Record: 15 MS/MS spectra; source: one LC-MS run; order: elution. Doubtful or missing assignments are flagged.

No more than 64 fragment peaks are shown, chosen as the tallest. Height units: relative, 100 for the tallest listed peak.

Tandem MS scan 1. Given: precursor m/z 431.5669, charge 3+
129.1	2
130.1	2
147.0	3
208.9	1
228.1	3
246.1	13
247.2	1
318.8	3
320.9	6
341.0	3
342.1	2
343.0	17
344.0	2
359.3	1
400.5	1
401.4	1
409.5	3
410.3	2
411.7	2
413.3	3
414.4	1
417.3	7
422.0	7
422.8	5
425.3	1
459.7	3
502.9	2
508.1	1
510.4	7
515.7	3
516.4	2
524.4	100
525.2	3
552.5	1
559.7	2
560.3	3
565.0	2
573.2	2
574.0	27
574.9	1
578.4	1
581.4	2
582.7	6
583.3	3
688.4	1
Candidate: (carb)-AARRWAYEVK
Match probability: 80%
Explained peaks:
m/z 129.1: y1-H2O+
m/z 147.0: y1+
m/z 228.1: y2-H2O+
m/z 246.1: y2+
m/z 343.0: b5++
m/z 459.7: b7++
m/z 524.4: b8++
m/z 574.0: b9++

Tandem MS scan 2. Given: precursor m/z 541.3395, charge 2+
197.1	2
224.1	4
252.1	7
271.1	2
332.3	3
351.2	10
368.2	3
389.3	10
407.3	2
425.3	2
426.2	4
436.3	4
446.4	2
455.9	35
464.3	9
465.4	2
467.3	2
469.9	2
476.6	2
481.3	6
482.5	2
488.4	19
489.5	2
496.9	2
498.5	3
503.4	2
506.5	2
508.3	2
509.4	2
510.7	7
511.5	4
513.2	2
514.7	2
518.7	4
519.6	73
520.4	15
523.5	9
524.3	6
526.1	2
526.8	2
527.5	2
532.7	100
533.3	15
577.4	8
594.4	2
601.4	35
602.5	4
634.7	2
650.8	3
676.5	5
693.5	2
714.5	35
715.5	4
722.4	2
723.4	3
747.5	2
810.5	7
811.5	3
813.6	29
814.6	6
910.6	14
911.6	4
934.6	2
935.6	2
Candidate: (carb)-KPVILVGGGAK
Match probability: 60%
Next best: K(carb)PVILVGGGAK - 30%
Protein: 3D-(3,5/4)-trihydroxycyclohexane-1,2-dione hydrolase (iolD, P42415)
Explained peaks (best match):
m/z 252.1: b2-NH3+
m/z 332.3: y4+
m/z 351.2: b3-NH3+
m/z 368.2: b3+
m/z 389.3: y5+
m/z 407.3: y9++
m/z 455.9: y10++
m/z 464.3: b4-NH3+
m/z 465.4: b4-NH3+ isotope
m/z 481.3: b4+
m/z 488.4: y6+
m/z 489.5: y6+ isotope
m/z 532.7: precursor-H2O++
m/z 533.3: precursor-NH3++
m/z 577.4: b5-NH3+
m/z 594.4: b5+
m/z 601.4: y7+
m/z 602.5: y7+ isotope
m/z 676.5: b6-NH3+
m/z 693.5: b6+
m/z 714.5: y8+
m/z 715.5: y8+ isotope
m/z 813.6: y9+
m/z 814.6: y9+ isotope
m/z 910.6: y10+
m/z 911.6: y10+ isotope

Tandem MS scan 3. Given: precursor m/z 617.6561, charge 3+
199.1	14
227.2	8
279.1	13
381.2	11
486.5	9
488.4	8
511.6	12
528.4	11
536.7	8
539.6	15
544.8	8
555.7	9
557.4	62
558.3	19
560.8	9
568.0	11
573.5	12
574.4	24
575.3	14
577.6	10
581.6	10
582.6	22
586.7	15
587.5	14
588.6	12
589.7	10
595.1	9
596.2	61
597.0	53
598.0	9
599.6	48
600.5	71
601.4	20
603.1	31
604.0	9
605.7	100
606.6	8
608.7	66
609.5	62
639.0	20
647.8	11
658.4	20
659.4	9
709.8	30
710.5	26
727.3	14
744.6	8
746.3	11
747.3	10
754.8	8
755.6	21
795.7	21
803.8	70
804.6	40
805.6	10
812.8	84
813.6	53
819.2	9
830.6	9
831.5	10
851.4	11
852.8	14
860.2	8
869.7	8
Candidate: none found

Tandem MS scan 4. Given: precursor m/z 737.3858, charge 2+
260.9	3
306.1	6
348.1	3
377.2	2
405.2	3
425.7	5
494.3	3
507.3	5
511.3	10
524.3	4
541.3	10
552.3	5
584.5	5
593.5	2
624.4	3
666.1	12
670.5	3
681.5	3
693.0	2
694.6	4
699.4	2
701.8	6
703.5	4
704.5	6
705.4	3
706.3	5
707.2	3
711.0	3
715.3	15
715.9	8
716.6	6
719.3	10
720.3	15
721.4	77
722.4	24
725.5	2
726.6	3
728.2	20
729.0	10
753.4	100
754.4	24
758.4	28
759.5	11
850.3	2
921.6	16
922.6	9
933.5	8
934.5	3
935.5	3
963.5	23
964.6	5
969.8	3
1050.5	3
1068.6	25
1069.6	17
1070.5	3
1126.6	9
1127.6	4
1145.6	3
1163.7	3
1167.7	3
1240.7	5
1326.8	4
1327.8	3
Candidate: (cam)-RDVLPDPIYNSK
Match probability: 60%
Explained peaks:
m/z 348.1: y3+
m/z 494.3: y4-NH3+
m/z 511.3: y4+
m/z 524.3: b4-NH3+
m/z 541.3: b4+
m/z 624.4: y5+
m/z 704.5: y6-NH3+
m/z 705.4: y6-NH3+ isotope
m/z 721.4: y6+
m/z 722.4: y6+ isotope
m/z 725.5: a6+
m/z 728.2: precursor-H2O++
m/z 753.4: b6+
m/z 754.4: b6+ isotope
m/z 933.5: y8+
m/z 934.5: y8+ isotope
m/z 935.5: a8+
m/z 963.5: b8+
m/z 964.6: b8+ isotope
m/z 1126.6: b9+
m/z 1145.6: y10+
m/z 1240.7: b10+

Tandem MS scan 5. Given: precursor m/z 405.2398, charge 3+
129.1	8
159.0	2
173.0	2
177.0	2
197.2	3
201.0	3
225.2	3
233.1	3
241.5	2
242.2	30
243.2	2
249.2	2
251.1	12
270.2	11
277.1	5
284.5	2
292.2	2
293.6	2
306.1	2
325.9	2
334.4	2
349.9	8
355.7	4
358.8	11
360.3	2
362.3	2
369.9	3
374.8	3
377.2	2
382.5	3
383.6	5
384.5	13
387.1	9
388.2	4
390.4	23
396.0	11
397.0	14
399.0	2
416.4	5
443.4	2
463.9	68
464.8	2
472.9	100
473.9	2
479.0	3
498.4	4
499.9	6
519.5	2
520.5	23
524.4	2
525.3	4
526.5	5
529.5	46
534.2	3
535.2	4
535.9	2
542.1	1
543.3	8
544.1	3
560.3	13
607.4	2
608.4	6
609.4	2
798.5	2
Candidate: (cam)-VLIDYLRHK
Match probability: 90%
Precursor mass error: -0.3 ppm | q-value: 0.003 | Protein: 8-amino-7-oxononanoate synthase 1 (kbl, O31777)
Explained peaks:
m/z 129.1: a1+ or y1-H2O+
m/z 242.2: a2+
m/z 270.2: b2+
m/z 358.8: y5++
m/z 416.4: y6++
m/z 463.9: y7-H2O++
m/z 472.9: y7++
m/z 498.4: b4+
m/z 520.5: y8-H2O++
m/z 529.5: y8++

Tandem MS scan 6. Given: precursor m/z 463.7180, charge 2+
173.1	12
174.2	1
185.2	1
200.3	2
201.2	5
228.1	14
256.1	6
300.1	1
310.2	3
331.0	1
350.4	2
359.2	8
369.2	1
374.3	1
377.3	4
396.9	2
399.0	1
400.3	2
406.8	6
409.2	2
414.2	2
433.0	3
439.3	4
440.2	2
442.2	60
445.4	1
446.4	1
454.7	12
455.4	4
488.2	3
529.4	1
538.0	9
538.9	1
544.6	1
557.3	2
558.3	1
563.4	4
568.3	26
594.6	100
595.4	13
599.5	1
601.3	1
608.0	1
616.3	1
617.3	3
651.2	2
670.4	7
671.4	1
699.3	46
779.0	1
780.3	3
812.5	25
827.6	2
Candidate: (carb)-ALMEEYK
Match probability: 85%
Precursor mass error: -0.1 ppm | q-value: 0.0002 | Protein: Probable fructose-bisphosphate aldolase (fbaA, P13243)
Explained peaks:
m/z 228.1: b2+
m/z 310.2: y2+
m/z 359.2: b3+
m/z 406.8: y6++
m/z 439.3: y3+
m/z 454.7: precursor-H2O++
m/z 488.2: b4+
m/z 568.3: y4+
m/z 617.3: b5+
m/z 699.3: y5+
m/z 780.3: b6+
m/z 812.5: y6+

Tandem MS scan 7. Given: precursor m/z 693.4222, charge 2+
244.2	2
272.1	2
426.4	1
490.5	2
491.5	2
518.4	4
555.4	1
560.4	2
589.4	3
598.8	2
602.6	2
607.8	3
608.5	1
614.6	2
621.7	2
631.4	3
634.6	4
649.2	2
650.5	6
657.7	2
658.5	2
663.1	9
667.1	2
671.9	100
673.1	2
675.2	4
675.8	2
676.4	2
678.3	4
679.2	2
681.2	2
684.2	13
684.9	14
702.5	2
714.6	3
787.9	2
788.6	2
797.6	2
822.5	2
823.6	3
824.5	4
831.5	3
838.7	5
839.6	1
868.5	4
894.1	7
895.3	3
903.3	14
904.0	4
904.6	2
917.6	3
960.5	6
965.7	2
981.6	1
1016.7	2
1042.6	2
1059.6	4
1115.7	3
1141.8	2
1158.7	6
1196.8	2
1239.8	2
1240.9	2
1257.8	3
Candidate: none found

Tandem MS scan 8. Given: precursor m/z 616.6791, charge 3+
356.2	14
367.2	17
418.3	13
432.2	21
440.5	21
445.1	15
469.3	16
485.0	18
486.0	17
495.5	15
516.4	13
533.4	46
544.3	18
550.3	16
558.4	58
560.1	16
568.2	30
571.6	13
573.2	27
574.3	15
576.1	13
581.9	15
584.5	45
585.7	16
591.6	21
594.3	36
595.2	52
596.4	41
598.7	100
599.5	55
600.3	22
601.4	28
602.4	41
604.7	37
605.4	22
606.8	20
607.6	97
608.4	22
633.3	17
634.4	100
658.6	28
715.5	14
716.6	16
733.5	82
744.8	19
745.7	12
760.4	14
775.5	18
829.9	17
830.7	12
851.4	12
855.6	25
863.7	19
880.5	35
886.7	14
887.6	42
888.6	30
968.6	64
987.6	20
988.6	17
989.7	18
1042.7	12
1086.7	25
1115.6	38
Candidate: KVQLVGDDLFVTNTK(carb)K
Match probability: 90%
Precursor mass error: +0.1 ppm | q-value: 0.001 | Protein: Enolase (eno, P37869)
Explained peaks:
m/z 356.2: b3+
m/z 367.2: y6++
m/z 469.3: b4+
m/z 485.0: b9++
m/z 533.4: y4+
m/z 558.4: b10++
m/z 634.4: y5+
m/z 658.6: b12++
m/z 715.5: b13++ or y6-H2O+
m/z 733.5: y6+
m/z 855.6: b8+
m/z 880.5: y7+
m/z 968.6: b9+
m/z 1115.6: b10+

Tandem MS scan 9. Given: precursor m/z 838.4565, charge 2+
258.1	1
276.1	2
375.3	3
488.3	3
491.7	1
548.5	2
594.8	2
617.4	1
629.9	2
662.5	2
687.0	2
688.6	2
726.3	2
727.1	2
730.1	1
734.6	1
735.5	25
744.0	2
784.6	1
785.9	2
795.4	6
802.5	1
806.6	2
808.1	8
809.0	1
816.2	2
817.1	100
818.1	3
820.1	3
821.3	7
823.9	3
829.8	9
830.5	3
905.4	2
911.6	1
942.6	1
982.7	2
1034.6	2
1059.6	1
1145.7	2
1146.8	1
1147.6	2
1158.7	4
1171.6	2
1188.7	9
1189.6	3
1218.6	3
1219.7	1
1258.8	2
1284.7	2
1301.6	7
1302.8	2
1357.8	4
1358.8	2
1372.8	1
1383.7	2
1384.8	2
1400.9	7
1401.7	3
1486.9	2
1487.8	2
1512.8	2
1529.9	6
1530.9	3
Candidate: (carb)-YPTLSLRNAEIVEK
Match probability: 90%
Precursor mass error: +2.6 ppm | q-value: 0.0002 | Protein: Isoleucine--tRNA ligase (ileS, Q45477)
Explained peaks:
m/z 375.3: y3+
m/z 488.3: y4+
m/z 617.4: y5+
m/z 735.5: y13++
m/z 829.8: precursor-H2O++
m/z 1059.6: b9+
m/z 1158.7: y10+
m/z 1171.6: b10-NH3+
m/z 1188.7: b10+
m/z 1189.6: b10+ isotope
m/z 1301.6: b11+
m/z 1302.8: b11+ isotope
m/z 1400.9: b12+
m/z 1401.7: b12+ isotope
m/z 1512.8: b13-NH3+
m/z 1529.9: b13+
m/z 1530.9: b13+ isotope

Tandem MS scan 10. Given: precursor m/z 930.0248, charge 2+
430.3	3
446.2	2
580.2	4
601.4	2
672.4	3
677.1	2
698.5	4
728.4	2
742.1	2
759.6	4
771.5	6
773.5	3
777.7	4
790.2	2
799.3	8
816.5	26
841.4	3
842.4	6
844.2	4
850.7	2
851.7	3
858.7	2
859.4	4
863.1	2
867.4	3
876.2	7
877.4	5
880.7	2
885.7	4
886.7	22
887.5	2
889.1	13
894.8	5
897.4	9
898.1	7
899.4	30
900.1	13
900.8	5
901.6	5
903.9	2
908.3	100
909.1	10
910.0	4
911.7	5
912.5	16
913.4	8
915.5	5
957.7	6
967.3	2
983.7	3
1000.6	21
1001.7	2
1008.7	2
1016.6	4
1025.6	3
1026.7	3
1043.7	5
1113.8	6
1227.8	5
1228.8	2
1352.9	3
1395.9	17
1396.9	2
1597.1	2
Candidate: YVGGSPANIAIGSAK(carb)LGLK
Match probability: 90%
Precursor mass error: +2.0 ppm | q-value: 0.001 | Protein: 5-dehydro-2-deoxygluconokinase (iolC, P42414)
Explained peaks:
m/z 430.3: y4+
m/z 446.2: b5-H2O+
m/z 601.4: y5+
m/z 672.4: y6+
m/z 698.5: y14++
m/z 728.4: b8-H2O+
m/z 742.1: y15++
m/z 759.6: y7+
m/z 799.3: y17++
m/z 816.5: y8+
m/z 841.4: b9-H2O+
m/z 842.4: b9-NH3+
m/z 859.4: b9+
m/z 911.7: y9-H2O+
m/z 912.5: b10-H2O+
m/z 913.4: b10-H2O+ isotope
m/z 983.7: y10-NH3+
m/z 1000.6: y10+
m/z 1001.7: y10+ isotope
m/z 1025.6: b11-H2O+
m/z 1043.7: b11+
m/z 1113.8: y11+
m/z 1227.8: y12+
m/z 1228.8: y12+ isotope
m/z 1395.9: y14+
m/z 1396.9: y14+ isotope

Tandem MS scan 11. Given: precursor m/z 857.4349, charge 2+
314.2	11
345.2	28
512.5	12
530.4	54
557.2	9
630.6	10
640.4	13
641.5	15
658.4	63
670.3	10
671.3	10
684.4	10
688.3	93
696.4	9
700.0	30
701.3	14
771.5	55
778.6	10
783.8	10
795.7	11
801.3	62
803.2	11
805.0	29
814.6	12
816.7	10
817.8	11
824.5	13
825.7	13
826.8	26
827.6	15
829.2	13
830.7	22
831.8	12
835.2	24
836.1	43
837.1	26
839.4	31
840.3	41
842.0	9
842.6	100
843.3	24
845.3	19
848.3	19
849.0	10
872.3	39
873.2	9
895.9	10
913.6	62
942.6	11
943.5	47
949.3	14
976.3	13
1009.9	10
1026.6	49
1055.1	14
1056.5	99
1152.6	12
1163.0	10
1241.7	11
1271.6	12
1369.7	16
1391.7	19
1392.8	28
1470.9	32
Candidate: (carb)-QAAENMLAAIQGQTPK
Match probability: 45%
Next best: (carb)-QAAENMIAAIQGQTPK - 45%
Explained peaks (best match):
m/z 314.2: b3+
m/z 345.2: y3+
m/z 530.4: y5+
m/z 557.2: b5+
m/z 640.4: y6-H2O+
m/z 641.5: y6-NH3+
m/z 658.4: y6+
m/z 670.3: b6-H2O+
m/z 688.3: b6+
m/z 771.5: y7+
m/z 801.3: b7+
m/z 824.5: y8-H2O+
m/z 842.6: y8+
m/z 848.3: precursor-H2O++
m/z 872.3: b8+
m/z 873.2: b8+ isotope
m/z 913.6: y9+
m/z 943.5: b9+
m/z 1026.6: y10+
m/z 1056.5: b10+
m/z 1241.7: b12+
m/z 1271.6: y12+
m/z 1369.7: b13+
m/z 1470.9: b14+

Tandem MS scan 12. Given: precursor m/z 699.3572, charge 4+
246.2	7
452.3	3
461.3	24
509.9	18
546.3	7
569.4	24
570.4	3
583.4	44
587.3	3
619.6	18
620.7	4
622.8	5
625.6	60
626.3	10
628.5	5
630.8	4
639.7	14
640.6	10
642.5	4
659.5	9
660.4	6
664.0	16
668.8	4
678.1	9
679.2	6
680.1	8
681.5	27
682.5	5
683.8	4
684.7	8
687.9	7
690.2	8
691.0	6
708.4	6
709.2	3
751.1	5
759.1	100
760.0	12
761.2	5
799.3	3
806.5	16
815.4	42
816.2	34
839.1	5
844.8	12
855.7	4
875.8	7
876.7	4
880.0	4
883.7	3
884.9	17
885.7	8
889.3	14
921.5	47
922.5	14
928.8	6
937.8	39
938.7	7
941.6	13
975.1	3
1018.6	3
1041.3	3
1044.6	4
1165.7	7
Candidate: (carb)-DHHIIFDPFLTGNSLTDIKPEDVK
Match probability: 80%
Explained peaks:
m/z 246.2: y2+
m/z 461.3: b7++
m/z 509.9: b8++
m/z 546.3: b4+
m/z 569.4: y5-H2O+
m/z 583.4: b9++
m/z 587.3: y5+
m/z 625.6: y17+++
m/z 659.5: b5+
m/z 664.0: y18+++
m/z 680.1: y12++
m/z 708.4: y13++
m/z 759.1: y14++
m/z 806.5: b6+
m/z 815.4: y15++
m/z 889.3: y16++
m/z 921.5: b7+
m/z 922.5: b7+ isotope
m/z 937.8: y17++
m/z 1018.6: b8+
m/z 1044.6: y9+
m/z 1165.7: b9+

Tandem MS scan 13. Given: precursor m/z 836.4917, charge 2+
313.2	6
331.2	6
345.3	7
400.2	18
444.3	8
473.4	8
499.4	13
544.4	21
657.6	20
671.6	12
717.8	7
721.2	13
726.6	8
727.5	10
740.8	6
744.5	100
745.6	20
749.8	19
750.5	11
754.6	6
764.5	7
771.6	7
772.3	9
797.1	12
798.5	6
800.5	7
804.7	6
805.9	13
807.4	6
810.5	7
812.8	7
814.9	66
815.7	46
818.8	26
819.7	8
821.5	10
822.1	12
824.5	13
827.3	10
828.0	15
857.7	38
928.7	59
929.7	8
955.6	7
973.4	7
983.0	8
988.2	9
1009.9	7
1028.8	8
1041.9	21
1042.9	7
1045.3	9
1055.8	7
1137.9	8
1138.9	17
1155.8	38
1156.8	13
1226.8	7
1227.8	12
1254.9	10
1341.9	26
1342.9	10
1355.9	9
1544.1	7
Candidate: (carb)-STVSVNLAISLARLGK
Match probability: 85%
Precursor mass error: +0.6 ppm | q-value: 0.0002 | Protein: Iron-sulfur cluster carrier protein (salA, P50863)
Explained peaks:
m/z 313.2: b3-H2O+
m/z 331.2: b3+
m/z 400.2: b4-H2O+
m/z 473.4: y4+
m/z 499.4: b5-H2O+
m/z 544.4: y5+
m/z 657.6: y6+
m/z 671.6: y13++
m/z 721.2: y14++
m/z 727.5: b7-NH3+ or y7-NH3+
m/z 744.5: b7+ or y7+
m/z 771.6: y15++
m/z 798.5: b8-NH3+
m/z 815.7: b8+
m/z 857.7: y8+
m/z 928.7: y9+
m/z 929.7: y9+ isotope
m/z 1041.9: y10+
m/z 1042.9: y10+ isotope
m/z 1137.9: y11-H2O+
m/z 1155.8: y11+
m/z 1156.8: y11+ isotope
m/z 1254.9: y12+
m/z 1341.9: y13+
m/z 1342.9: y13+ isotope
m/z 1355.9: b13+

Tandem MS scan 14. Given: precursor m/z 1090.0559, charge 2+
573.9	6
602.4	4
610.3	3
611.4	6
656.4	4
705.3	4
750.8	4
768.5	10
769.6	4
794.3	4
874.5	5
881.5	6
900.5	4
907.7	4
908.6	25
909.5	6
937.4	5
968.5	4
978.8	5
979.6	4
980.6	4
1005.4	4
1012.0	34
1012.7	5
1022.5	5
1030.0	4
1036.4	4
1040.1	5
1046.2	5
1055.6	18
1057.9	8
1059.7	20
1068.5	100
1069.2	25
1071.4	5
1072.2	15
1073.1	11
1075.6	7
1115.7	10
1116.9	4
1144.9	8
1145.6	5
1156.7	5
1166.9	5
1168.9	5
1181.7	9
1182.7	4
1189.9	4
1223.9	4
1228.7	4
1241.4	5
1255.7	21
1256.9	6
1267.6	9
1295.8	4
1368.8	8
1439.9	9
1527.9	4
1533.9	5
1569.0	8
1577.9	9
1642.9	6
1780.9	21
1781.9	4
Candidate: (carb)-LKNPDEALSLFGNQDSFLK
Match probability: 35%
Explained peaks:
m/z 611.4: b5+
m/z 907.7: b8-NH3+
m/z 908.6: y8+
m/z 909.5: y8+ isotope
m/z 1012.0: y18++
m/z 1055.6: y9+
m/z 1168.9: y10+
m/z 1255.7: y11+
m/z 1256.9: y11+ isotope
m/z 1368.8: y12+
m/z 1439.9: y13+
m/z 1569.0: y14+
m/z 1780.9: y16+
m/z 1781.9: y16+ isotope

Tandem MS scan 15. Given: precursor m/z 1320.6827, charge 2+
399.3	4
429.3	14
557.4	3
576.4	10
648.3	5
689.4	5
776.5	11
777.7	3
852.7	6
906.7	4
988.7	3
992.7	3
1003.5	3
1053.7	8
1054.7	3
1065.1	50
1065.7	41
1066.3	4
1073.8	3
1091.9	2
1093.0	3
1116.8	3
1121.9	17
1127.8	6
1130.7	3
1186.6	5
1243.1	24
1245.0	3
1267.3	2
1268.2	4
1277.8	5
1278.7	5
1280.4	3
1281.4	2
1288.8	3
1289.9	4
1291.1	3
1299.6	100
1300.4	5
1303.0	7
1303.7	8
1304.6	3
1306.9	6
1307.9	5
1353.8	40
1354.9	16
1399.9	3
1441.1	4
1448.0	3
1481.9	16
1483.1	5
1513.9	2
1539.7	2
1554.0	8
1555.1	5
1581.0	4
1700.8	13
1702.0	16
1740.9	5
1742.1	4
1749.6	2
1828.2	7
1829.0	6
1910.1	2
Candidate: (carb)-LIEIPGFSC(cam)VKPEGAFYLFPNAK
Match probability: 85%
Precursor mass error: +1.9 ppm | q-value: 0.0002 | Protein: Aspartate aminotransferase (aspB, P53001)
Explained peaks:
m/z 399.3: b3+
m/z 429.3: y4+
m/z 576.4: y5+
m/z 689.4: y6+
m/z 852.7: y7+
m/z 1053.7: y9-NH3+
m/z 1054.7: y9-NH3+ isotope
m/z 1065.1: y19++
m/z 1121.9: y20++
m/z 1127.8: y10+
m/z 1243.1: y22++
m/z 1353.8: y12+
m/z 1354.9: y12+ isotope
m/z 1481.9: y13+
m/z 1483.1: y13+ isotope
m/z 1513.9: b13+
m/z 1554.0: b14-NH3+
m/z 1555.1: b14-NH3+ isotope
m/z 1581.0: y14+
m/z 1740.9: y15+
m/z 1742.1: y15+ isotope
m/z 1828.2: y16+
m/z 1829.0: y16+ isotope

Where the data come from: Species of origin: Bacillus subtilis subsp. subtilis str. 168. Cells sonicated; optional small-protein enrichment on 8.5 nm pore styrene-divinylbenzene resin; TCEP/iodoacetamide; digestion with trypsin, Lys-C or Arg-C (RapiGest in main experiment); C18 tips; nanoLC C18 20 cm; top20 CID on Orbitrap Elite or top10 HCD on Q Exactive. Sample conditions: strain: 168 trp+; material: cells; extract: Lys-C digest; method: LTQ Orbitrap Elite, CID. Protein cleavage by trypsin. The spectra were recorded with CID fragmentation. The fragment scans are low resolution (about ±0.5 m/z).